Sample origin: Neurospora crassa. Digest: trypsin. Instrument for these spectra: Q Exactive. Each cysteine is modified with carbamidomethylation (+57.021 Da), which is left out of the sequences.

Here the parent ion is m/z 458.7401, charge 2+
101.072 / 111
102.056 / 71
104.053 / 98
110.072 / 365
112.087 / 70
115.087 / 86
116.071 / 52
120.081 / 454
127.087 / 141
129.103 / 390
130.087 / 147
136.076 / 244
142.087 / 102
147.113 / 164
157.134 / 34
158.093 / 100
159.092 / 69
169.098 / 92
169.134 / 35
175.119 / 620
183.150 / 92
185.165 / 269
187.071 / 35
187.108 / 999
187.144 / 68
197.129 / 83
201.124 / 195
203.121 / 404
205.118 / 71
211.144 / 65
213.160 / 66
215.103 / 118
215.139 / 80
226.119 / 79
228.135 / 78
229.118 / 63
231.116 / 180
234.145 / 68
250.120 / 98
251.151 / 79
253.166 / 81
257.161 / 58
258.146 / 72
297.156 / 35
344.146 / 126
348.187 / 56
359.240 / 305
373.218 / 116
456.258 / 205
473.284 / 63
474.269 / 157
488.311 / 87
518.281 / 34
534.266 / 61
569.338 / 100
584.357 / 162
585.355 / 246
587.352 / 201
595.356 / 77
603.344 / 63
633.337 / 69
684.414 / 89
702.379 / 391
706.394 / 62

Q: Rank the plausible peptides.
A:
1) DVDLDLAR - very strong

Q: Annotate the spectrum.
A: 175.119 = y1 | 359.240 = y3 | 474.269 = y4 | 587.352 = y5 | 702.379 = y6 | 215.103 = b2 | 158.093 = y1-NH3 | 456.258 = y4-H2O | 569.338 = y5-H2O | 187.108 = a2 | 344.146 = DLD internal | 112.087 = immonium R-NH3

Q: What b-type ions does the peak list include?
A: b2.

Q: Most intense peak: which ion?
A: That's a2 at m/z 187.108, in other words the first 2 residues (DV), charge 1+, minus CO.

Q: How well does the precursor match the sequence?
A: Theoretical m/z 458.7404; mass error -0.6 ppm.